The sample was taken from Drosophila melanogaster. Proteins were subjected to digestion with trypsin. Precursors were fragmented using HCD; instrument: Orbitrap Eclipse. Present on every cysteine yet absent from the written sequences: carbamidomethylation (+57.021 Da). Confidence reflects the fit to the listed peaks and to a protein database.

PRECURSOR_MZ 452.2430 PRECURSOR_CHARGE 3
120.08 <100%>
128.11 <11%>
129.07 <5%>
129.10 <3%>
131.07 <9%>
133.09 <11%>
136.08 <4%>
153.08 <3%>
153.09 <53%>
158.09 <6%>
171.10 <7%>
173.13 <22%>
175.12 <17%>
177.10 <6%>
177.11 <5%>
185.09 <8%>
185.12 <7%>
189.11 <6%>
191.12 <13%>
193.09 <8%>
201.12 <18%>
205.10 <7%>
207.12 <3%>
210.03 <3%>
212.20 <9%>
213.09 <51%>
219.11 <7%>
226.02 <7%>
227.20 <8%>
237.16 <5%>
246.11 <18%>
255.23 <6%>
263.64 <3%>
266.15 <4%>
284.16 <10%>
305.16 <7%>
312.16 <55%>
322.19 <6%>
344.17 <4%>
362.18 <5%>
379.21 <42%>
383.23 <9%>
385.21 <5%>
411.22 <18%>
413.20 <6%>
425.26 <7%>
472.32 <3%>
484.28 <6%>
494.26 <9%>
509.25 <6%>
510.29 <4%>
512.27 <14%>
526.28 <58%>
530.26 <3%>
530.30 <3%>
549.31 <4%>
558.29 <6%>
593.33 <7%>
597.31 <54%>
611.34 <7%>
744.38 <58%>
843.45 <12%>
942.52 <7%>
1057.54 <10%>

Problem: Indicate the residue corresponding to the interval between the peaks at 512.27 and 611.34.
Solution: Observed 99.07, residue mass 99.07, matched to valine (V).

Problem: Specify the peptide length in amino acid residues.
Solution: Number of residues: 12.

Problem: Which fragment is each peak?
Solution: immonium F = 120.08, y4 = 526.28, y6 = 744.38, int PDV = 312.16, y5 = 597.31, int PD = 213.09, y3 = 379.21, a2 = 173.13, int PDVV = 411.22, b2 = 201.12, y1 = 175.12, b5 = 512.27, int FA-28 = 191.12, y7 = 843.45, y9 = 1057.54, b5-18 = 494.26, int PD-28 = 185.09, y8 = 942.52, b6 = 611.34, b6-18 = 593.33, int FA = 219.11, y2-17 = 305.16, int FG = 205.10, a5 = 484.28, y1-17 = 158.09, y2 = 322.19, b4 = 413.20, int PDVVF = 558.29, y4-17 = 509.25, int FG-28 = 177.10, y3-17 = 362.18, a4 = 385.21, y2-17(2+) = 153.08, y4(2+) = 263.64

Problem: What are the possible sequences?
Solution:
#1 VTPDVVFAFGFR | 99%